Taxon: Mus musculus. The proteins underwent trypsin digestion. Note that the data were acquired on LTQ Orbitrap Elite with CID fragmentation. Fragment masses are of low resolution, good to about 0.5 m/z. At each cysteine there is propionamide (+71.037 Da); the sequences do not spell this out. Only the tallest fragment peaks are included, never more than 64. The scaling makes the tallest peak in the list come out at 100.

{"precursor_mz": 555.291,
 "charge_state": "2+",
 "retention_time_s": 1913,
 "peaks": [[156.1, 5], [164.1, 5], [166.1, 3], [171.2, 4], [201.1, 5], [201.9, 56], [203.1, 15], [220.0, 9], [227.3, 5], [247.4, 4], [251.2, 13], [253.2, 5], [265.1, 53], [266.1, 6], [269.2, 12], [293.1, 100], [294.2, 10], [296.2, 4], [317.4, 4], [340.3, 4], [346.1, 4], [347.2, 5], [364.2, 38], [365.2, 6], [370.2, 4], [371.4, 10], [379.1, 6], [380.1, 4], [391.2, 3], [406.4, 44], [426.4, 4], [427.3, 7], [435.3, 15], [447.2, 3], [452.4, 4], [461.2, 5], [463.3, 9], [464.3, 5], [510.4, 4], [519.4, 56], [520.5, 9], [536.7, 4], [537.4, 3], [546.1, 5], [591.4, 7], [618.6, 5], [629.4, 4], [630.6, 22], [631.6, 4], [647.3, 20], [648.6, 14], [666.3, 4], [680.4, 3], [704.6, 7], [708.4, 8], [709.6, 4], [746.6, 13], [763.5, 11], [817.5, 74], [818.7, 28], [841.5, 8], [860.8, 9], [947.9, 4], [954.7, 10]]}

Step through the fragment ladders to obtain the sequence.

The precursor ion at m/z 555.291 carries charge 2+, so its neutral mass is 1108.567 Da.

y ions, from the C-terminus, starting at water plus a proton (19.018):
y1 156.1: +137.1 = H
y2 269.2: +113.1 = L/I
y3 406.4: +137.2 = H
y4 519.4: +113.0 = L/I
y5 647.3: +127.9 = K/Q
y6 746.6: +99.3 = V
y7 817.5: +70.9 = A
MH+ minus the last y ion: 292.1 = a gap that could be E + Y

b series (read from the N-terminus; start 1.007, a proton):
b2 293.1: +292.1 = a gap that could be E + Y
b3 364.2: +71.1 = A
b4 463.3: +99.1 = V
b5 591.4: +128.1 = K/Q
b6 704.6: +113.2 = L/I
b7 841.5: +136.9 = H
b8 954.7: +113.2 = L/I
Subtract the last b ion from the whole peptide (MH+, less water): 136.9 = H

These steps get as far as [292.1]AV(K/Q)LHLH, leaving the gaps open. Each L may be isoleucine.

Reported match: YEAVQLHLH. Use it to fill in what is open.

YE accounts for the 292.1 gap (calc. 292.106).
Total: 1108.567 Da calculated, 1108.567 Da from the precursor.

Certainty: 0.99
Fragment assignments: 156.1 y1, 269.2 y2, 406.4 y3, 519.4 y4, 647.3 y5, 746.6 y6, 817.5 y7, 293.1 b2, 364.2 b3, 463.3 b4, 591.4 b5, 704.6 b6, 841.5 b7, 954.7 b8, 251.2 y2-H2O, 346.1 b3-H2O, 265.1 a2, 435.3 a4, 365.2 b3 iso1, 520.5 y4 iso1, 818.7 y7 iso1